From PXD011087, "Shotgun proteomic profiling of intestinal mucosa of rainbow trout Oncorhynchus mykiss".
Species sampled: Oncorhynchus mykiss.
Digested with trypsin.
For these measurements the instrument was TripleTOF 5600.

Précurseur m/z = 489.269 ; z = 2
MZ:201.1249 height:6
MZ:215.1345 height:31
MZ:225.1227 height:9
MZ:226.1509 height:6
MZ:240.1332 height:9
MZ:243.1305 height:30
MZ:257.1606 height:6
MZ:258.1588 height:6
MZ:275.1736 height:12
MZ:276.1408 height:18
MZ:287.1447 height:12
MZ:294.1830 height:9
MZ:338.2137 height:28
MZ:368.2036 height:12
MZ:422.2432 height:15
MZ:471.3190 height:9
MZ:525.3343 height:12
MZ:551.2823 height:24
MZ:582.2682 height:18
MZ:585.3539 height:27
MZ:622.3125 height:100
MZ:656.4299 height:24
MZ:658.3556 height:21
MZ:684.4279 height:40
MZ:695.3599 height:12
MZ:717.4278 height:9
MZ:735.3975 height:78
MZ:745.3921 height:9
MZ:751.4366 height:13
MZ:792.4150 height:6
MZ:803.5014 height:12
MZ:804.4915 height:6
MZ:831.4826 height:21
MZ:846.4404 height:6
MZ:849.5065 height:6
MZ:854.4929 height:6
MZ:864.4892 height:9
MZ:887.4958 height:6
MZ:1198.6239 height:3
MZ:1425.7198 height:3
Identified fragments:
215.1345 a2
225.1227 b2-H2O
243.1305 b2
257.1606 y2-H2O
275.1736 y2
276.1408 y4++
338.2137 b3-H2O
368.2036 y6++
422.2432 y3
551.2823 y4
622.3125 y5
735.3975 y6
Leading candidate: ELLAEFQK
Certainty: very high
Lower-ranked matches: none in contention
PTMs: none
Molecular formula: C45H72N10O14
Calculated monoisotopic mass: 976.5229 Da
Share of listed intensity explained: 53%
Bonds covered: 5 of 7
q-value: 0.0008
Observed mass: 976.523 Da
Order not fixed by the main ion series: E1-L2, Q7-K8